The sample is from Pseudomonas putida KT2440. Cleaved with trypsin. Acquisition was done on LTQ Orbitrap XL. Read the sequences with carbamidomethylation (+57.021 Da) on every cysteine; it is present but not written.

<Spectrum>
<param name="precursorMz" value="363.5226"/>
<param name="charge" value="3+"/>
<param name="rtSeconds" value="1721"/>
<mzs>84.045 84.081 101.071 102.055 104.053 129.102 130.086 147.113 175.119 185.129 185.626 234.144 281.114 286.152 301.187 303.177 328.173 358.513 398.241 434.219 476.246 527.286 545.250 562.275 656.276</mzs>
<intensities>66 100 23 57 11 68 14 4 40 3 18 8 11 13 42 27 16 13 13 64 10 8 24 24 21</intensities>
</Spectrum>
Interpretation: KATPEQMQR
ID confidence: 99%
Other contenders: n/a
Error: +1.4 ppm | Intensity explained: 76% | Bond coverage: 6 of 8 | Precursor neutral mass: 1087.546 Da
Ions assigned: 175.12 y1; 303.18 y2; 434.22 y3; 562.28 y4; 301.19 b3; 398.24 b4; 527.29 b5; 328.17 b6(2+); 286.15 y2-NH3; 545.25 y4-NH3; 84.05 imm E-H2O; 84.08 imm K-NH3; 101.07 imm Q; 102.06 imm E; 104.05 imm M